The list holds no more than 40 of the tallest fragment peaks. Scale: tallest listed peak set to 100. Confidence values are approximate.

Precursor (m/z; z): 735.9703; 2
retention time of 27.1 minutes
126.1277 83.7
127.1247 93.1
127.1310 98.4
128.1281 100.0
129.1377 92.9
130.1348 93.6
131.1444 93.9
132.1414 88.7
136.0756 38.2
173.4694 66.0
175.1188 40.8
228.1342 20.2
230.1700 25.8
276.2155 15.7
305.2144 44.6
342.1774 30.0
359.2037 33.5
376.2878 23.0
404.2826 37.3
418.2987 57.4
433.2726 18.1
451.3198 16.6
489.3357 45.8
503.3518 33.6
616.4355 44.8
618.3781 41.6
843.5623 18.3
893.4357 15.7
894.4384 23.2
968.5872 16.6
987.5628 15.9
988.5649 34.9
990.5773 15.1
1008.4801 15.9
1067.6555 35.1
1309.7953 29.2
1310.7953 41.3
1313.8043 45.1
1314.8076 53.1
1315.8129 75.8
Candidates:
#1 [+304.2054]-VVLVQVAVPSR [0.99]
PTMs: an iTRAQ 8-plex tag on the N-terminus
Formula: C60[13C]7H119N18[15N]O17
Source protein: Alpha,alpha-trehalose-phosphate synthase [UDP-forming] 56 kDa subunit (TPS1, Q00764)
Residues: 321-331
Protein's organism: Saccharomyces cerevisiae
Ion assignments:
m/z 175.1188: y1
m/z 305.2144: tag ion
m/z 342.1774: y3-NH3
m/z 359.2037: y3
m/z 376.2878: a1
m/z 404.2826: b1
m/z 503.3518: b2
m/z 616.4355: b3
m/z 843.5623: b5
m/z 968.5872: y9
m/z 1067.6555: y10

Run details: The origin of the sample is Saccharomyces cerevisiae. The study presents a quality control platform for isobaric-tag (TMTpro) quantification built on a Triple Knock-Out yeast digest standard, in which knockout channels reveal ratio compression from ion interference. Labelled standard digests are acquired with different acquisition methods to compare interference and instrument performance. Enzymatic digestion was performed using trypsin. Fragmentation used: HCD.